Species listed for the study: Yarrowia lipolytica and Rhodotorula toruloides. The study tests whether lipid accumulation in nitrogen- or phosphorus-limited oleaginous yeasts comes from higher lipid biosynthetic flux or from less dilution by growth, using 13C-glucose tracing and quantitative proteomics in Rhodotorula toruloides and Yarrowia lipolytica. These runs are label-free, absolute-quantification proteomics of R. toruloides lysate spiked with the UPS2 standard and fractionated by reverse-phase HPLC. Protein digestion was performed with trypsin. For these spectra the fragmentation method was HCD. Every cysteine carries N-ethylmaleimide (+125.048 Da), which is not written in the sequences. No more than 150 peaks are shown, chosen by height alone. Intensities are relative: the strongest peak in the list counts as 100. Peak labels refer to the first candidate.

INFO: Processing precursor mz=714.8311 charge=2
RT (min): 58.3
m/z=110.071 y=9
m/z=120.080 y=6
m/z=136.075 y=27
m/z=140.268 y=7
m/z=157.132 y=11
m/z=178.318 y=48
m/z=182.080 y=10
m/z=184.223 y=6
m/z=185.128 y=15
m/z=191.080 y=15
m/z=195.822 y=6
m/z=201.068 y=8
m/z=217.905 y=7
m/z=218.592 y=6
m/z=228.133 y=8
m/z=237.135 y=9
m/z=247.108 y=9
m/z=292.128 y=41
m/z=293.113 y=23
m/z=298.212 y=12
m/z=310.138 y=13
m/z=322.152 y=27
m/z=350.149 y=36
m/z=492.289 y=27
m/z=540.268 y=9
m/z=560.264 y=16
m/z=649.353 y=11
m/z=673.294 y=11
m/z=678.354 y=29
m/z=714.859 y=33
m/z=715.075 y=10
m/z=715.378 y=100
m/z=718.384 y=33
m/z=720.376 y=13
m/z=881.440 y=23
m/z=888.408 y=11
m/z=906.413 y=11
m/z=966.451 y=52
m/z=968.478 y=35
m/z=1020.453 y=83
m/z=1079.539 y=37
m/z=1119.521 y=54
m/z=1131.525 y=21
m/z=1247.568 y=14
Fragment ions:
110.071  immonium H
136.075  immonium Y
182.080  y1
237.135  b2
292.128  y2-H2O
293.113  y2-NH3
310.138  y2
492.289  b5
560.264  b10++
678.354  b7
888.408  b8-H2O
906.413  b8
1020.453  b9
1119.521  b10
1247.568  b11
Ranking:
* HVGVVGECNVQY | 0.99
Theoretical neutral mass: 1427.6503 Da
Precursor mass error: -1.9 ppm
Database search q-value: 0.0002
Neutral mass: 1427.648 Da
Specificity: one end was not made by the enzyme
Order not shown by the fragments: H1-V2, G3-V5, G6-E7